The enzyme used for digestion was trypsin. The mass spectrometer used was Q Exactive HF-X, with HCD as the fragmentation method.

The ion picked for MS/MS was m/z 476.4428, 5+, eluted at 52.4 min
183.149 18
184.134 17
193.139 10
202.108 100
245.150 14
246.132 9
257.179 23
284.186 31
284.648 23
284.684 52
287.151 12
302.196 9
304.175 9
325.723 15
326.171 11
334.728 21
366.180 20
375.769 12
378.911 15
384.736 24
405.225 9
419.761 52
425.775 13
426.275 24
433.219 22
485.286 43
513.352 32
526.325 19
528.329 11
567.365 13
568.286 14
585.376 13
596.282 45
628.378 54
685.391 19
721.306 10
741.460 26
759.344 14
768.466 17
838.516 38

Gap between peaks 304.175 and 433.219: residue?
The gap is 129.044, which matches glutamate (E), residue mass 129.043.

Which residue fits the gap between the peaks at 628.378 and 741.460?
The step is 113.082; leucine or isoleucine (L/I) has residue mass 113.084 and matches it.

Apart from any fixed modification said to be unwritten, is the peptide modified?
Yes, it carries oxidation on M8.

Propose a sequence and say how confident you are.
FREYYEDM(+15.99)KYVPLDLRPK (firm, 99%)

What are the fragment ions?
mz,ion
257.179,y(4)++
287.151,b(2)-NH3
304.175,b(2)
326.171,PLD internal
405.225,a(3)
419.761,y(7)++
433.219,b(3)
513.352,y(4)
568.286,a(4)
596.282,b(4)
628.378,y(5)
721.306,b(10)++
741.460,y(6)
759.344,b(5)
838.516,y(7)

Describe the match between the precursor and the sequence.
The calculated m/z comes out at 476.4428, for an error of 0.0 ppm.

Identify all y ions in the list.
y4, y5, y6 and y7.